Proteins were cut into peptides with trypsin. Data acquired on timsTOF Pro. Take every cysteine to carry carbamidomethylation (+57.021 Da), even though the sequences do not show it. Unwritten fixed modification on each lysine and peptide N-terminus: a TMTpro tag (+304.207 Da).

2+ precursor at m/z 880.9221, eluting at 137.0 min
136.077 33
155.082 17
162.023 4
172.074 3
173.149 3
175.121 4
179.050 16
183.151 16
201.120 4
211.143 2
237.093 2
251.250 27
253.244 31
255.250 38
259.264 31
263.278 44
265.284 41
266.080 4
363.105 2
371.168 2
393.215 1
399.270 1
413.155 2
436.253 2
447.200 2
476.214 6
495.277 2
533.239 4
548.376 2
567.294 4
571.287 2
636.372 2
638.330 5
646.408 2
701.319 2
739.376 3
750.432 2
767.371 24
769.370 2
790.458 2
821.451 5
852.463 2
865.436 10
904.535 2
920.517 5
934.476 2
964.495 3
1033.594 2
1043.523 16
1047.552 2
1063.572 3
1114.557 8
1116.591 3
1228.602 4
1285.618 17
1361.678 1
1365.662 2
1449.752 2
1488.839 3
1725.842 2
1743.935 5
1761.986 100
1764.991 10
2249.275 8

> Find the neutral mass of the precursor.
Taking the proton mass 1.00728 off the m/z and then multiplying by 2 gives 1759.830 Da.

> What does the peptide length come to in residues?
Number of residues: 13.

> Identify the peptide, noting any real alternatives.
MMAEIYANGPISC (confident, 99%)

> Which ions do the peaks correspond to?
179.05 y1
266.08 y2
476.21 y4
533.24 y5
436.25 b1
567.29 b2
638.33 b3
767.37 b4
1043.52 b6
1114.56 b7
1228.60 b8
1285.62 b9
1365.66 b10-NH3
739.38 a4
136.08 immonium Y